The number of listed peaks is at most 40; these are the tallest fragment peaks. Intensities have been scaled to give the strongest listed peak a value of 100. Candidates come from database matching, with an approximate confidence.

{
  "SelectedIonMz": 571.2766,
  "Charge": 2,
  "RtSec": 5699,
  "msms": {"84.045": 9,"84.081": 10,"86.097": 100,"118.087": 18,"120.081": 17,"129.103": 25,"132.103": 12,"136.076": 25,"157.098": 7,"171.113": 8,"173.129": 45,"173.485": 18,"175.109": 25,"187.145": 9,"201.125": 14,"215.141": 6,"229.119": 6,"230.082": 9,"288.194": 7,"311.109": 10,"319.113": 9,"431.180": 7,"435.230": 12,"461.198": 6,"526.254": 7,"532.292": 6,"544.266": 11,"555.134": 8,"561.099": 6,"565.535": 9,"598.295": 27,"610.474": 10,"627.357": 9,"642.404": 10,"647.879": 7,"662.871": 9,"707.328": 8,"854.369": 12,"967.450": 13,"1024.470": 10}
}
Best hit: SLDDIYM(+15.99)IGV (0.99)
Elemental formula: C50H80N10O18S; Precursor mass error: +1.2 ppm; Explained intensity: 65%; Cleavages seen: 7 of 9; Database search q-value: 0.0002; Protein match: Lipase member H (LIPH, Q8WWY8); Neutral mass: 1140.539 Da
Interpreted peaks:
* 86.097 = imm. L/I
* 173.129 = a2+
* 598.295 = y5+
* 175.109 = y2+
* 136.076 = imm. Y
* 118.087 = y1+
* 201.125 = b2+
* 967.450 = b8+
* 435.230 = y4+
* 854.369 = b7+
* 544.266 = b5+
* 1024.470 = b9+
* 311.109 = int YM(+15.99)
* 707.328 = b6+
* 171.113 = int IG
* 526.254 = b5-H2O+
* 288.194 = y3+
* 431.180 = b4+
* 157.098 = y2-H2O+
* 229.119 = int LD

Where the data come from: The sample under study is from Homo sapiens. Conditions of this sample: run type: fraction series; strain: SK-N-MC expressing HLA-A*02:01; material: cells; health: Ewing sarcoma; treatment: interferon gamma; dose: 100 IU/mL; time: 24 h; extract: HLA class I peptides (bb7.2 immunoprecipitation); fraction: 1. Proteolytic digestion was not part of the sample preparation. Note that the data were acquired on Orbitrap Fusion with HCD fragmentation.